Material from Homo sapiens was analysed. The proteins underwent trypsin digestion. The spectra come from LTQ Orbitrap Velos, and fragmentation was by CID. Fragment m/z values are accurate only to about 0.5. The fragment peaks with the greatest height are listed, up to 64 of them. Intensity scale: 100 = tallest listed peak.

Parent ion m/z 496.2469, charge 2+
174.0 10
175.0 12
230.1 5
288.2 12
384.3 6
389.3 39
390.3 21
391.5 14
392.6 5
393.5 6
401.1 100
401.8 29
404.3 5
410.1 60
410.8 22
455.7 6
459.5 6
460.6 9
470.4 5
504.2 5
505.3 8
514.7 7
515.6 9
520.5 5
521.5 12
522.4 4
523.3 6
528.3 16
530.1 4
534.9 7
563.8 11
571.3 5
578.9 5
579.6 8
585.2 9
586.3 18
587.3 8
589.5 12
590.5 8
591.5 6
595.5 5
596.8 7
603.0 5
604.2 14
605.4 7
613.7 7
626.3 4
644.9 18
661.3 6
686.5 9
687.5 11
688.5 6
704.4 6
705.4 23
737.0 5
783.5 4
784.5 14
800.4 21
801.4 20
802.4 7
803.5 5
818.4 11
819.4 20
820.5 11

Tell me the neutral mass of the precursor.
990.479 Da = 2 × (m/z − 1.00728).

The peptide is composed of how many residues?
The peptide is 8 residues long.

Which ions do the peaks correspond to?
y1+ = 175.0, y3+ = 389.3, y5+ = 589.5, y7+ = 818.4, y7++ = 410.1, b1+ = 174.0, b4+ = 504.2, y4-H2O+ = 470.4, y5-H2O+ = 571.3, b5-H2O+ = 585.2, b5-NH3+ = 586.3, y2+ or b2+ = 288.2, b7-NH3+ or y7-H2O+ = 800.4, b5-NH3+ isotope = 587.3

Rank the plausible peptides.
{"[Delta:H(2)C(2)]-M[Oxidation]NDTVTIR": 0.90}

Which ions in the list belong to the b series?
b1 and b4.

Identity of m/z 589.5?
Peak m/z 589.5 -> y5+: the last 5 residues (TVTIR), charge 1+.

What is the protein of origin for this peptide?
Small ribosomal subunit protein eS24 (RPS24, P62847), residues 1 to 8.

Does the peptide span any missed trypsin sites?
No.